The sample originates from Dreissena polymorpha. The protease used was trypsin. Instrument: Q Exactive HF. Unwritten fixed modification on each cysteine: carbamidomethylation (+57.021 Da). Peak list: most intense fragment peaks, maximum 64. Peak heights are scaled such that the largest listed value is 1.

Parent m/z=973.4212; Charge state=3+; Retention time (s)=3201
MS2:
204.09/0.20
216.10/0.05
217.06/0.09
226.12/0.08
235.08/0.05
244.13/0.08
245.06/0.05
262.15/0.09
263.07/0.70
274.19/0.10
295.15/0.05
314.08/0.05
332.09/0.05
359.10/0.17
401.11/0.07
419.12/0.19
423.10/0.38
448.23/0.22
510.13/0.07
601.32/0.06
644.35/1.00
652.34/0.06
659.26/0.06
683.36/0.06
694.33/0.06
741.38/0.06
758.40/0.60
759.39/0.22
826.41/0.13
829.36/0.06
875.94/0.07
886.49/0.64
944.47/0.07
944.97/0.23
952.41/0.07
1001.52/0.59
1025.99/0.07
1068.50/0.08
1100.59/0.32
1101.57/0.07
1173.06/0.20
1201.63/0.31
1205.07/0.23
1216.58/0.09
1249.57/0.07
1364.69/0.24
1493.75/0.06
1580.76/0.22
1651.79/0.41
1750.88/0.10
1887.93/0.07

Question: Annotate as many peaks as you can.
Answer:
mz,ion
644.35,y5+
263.07,b2+
886.49,y7+
758.40,y6+
1001.52,y8+
1651.79,y14+
423.10,b3+
1100.59,y9+
1201.63,y10+
1364.69,y11+
1205.07,y20++
448.23,y3+
1580.76,y13+
1173.06,y20-CH4SO++
359.10,b3-CH4SO+
826.41,y14++
1750.88,y15+
262.15,y2+
244.13,int DK
875.94,y15++
510.13,b4+
1887.93,y16+
944.47,y16++
1025.99,y17++
1493.75,y12+
659.26,int PNM(ox)YH
601.32,y10++
235.08,a2+
245.06,b2-H2O+

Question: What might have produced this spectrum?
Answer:
1. M(ox)DCSPNM(ox)YHVASEYTVDKNPVWSR, probability 0.99

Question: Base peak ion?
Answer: The peak at m/z 644.35 belongs to y5+, i.e. the last 5 residues (PVWSR), charge 1+.

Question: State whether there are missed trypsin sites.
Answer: Number missed: 1, directly after K18.

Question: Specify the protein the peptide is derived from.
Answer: Reelin (DPMN_131602, A0A9D4JBC3), residues 209 to 232.

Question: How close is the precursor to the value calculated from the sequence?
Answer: Calculated m/z 973.4229 implies an error of -1.8 ppm.